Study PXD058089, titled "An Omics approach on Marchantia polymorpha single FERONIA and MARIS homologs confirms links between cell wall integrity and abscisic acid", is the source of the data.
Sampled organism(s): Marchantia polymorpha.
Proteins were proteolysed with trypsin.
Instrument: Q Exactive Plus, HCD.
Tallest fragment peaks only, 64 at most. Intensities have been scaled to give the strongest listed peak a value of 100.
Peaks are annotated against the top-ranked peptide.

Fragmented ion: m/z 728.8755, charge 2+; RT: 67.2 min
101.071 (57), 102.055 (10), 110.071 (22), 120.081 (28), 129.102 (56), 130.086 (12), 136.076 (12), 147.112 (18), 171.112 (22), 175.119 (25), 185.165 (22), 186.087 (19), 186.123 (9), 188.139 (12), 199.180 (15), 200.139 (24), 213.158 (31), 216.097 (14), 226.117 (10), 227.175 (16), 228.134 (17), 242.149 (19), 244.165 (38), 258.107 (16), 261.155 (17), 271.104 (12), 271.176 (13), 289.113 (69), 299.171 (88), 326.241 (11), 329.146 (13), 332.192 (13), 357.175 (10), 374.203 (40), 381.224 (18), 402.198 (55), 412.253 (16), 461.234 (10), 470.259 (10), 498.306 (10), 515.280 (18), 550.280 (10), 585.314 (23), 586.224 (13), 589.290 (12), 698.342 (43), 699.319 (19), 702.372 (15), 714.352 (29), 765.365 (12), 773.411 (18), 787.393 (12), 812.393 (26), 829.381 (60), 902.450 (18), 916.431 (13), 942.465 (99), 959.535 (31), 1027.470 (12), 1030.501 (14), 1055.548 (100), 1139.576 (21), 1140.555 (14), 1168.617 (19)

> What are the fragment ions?
147.112 y1, 244.165 y2, 381.224 y3, 585.314 y5, 714.352 y6, 829.381 y7, 942.465 y8, 1055.548 y9, 289.113 b3, 402.198 b4, 515.280 b5, 129.102 y1-H2O, 130.086 y1-NH3, 271.104 b3-H2O, 374.203 a4, 102.055 immonium E, 110.071 immonium H, 120.081 immonium F

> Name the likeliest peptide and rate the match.
SSNILLDEGFHPK
ID confidence: confident

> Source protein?
non-specific serine/threonine protein kinase (Mp_3g18020, A0AAF6B223), residues 231 to 243 (shared; other genes: 1).

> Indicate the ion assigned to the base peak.
The signal at m/z 1055.548 is annotated y9: the last 9 residues (LLDEGFHPK), charge 1+.

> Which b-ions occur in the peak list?
b3, b4 and b5.

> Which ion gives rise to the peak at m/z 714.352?
m/z 714.352 = y6; the last 6 residues (EGFHPK), charge 1+.